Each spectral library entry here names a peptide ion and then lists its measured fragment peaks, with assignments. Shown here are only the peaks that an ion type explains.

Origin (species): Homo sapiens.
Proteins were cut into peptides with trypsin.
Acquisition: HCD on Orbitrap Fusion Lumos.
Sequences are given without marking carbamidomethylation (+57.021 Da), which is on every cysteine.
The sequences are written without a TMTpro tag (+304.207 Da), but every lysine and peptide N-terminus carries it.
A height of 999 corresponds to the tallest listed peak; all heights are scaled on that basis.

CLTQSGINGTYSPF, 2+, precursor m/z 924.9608
120.081 33 F immonium
136.076 143 Y immonium
157.097 120 internal SP-CO
166.086 43 y1
185.092 93 internal SP
263.139 999 y2
305.214 55 whole tag
350.171 205 y3
465.245 119 b1
495.221 33 y4-H2O
578.329 165 b2
661.367 43 b3-H2O
679.376 244 b3
779.440 44 a4
789.424 45 b4-H2O
807.435 295 b4
866.473 27 a5
894.467 189 b5
933.478 51 b6-H2O
934.464 36 b6-NH3
951.488 469 b6
1036.576 100 a7
1064.572 337 b7
1178.615 149 b8
1235.637 77 b9
1308.695 40 a10
1318.672 101 b10-H2O
1336.684 112 b10
1471.745 30 a11
1481.734 47 b11-H2O
1499.746 43 b11
1586.780 51 b12
Match probability: 0.99

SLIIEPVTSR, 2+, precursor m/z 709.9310
158.092 38 y1-NH3
175.119 216 y1
245.125 50 y2-NH3
262.151 51 y2
280.166 37 y5++
298.176 56 internal PVT
305.215 65 whole tag
346.172 113 y3-NH3
363.199 48 y3
364.252 34 a1
392.247 227 b1
477.336 43 a2
505.331 230 b2
542.293 137 y5-NH3
559.320 999 y5
590.421 47 a3
618.415 412 b3
688.362 88 y6
700.925 206 precursor-H2O++
731.499 295 b4
801.446 221 y7
832.547 44 a5
860.541 672 b5
914.530 215 y8
957.593 33 b6
1027.613 232 y9
1056.661 81 b7
Match probability: 0.99